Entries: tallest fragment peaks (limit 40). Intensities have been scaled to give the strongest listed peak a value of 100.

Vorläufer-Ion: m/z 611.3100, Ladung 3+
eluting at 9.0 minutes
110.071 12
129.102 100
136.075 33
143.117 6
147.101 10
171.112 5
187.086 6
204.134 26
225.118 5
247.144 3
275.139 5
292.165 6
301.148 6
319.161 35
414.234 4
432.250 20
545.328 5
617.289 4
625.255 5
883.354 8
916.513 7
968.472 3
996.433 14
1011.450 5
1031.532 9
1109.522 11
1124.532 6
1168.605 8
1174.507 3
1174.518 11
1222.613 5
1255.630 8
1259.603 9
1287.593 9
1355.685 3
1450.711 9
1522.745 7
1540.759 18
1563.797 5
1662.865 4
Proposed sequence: YKGEVSHDGSNLIIN[Deamidated]GK (confidence 0.99)
Elemental formula: C79H126N22O28; Calculated monoisotopic mass: 1830.9112 Da; Cleavages seen: 10 of 16; Precursor neutral mass: 1830.908 Da; Residues whose order the peaks leave open: Y1-K2, G3-V5, G9-N11, G16-K17
Annotated peaks: imm. H = 110.071; y1-H2O = 129.102; imm. Y = 136.075; y2 = 204.134; b2-NH3 = 275.139; b2 = 292.165; y3-H2O = 301.148; y3 = 319.161; y4-H2O = 414.234; y4 = 432.250; y5 = 545.328; y9 = 916.513; y10 = 1031.532; y11 = 1168.605; b11 = 1174.518; y12 = 1255.630; a12 = 1259.603; b12 = 1287.593; y15-H2O = 1522.745; y15 = 1540.759

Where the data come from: Protease used: trypsin.